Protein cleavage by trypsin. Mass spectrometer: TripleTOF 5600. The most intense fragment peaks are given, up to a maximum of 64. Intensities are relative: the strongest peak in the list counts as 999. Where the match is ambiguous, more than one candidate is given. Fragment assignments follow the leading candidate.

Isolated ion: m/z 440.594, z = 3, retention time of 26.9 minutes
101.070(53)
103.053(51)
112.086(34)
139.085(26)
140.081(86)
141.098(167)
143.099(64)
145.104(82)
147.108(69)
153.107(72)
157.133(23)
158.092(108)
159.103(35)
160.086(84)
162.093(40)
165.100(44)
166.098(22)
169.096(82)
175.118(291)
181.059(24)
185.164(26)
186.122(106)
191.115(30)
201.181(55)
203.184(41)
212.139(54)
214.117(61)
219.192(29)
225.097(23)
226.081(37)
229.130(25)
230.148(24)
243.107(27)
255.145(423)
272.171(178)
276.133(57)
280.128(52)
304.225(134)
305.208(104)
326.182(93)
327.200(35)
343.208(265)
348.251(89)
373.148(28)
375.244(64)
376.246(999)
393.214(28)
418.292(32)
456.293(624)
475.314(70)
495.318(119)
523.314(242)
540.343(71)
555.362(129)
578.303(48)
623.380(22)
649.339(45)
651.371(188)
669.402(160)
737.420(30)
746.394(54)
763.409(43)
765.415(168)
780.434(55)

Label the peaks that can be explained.
175.12  y1 +R
272.17  y2 +P
343.21  y3 +A
456.29  y4 +I
555.36  y5 +V
669.40  y6 +N
376.25  b1 +[iTRAQ8plex]-A
523.31  b2 +F
651.37  b3 +Q
765.42  b4 +N
158.09  y1-NH3
255.15  y2-NH3
326.18  y3-NH3
780.43  y7-NH3
348.25  a1
495.32  a2
623.38  a3
737.42  a4
169.10  int. AP
186.12  int. NV-CO
214.12  int. NV
243.11  int. QN
276.13  int. FQ
327.20  int. NVI
101.07  imm(Q)
112.09  imm(R-NH3)
305.21  intact tag

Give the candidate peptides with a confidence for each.
[iTRAQ8plex]-AFQNVIAPR (prob. 0.99)

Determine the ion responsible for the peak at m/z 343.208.
m/z 343.208, ion y3, the last 3 residues (APR), charge 1+.

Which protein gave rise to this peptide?
N-acetylglucosamine-6-sulfatase (Gns, Q8BFR4), residues 239 to 247.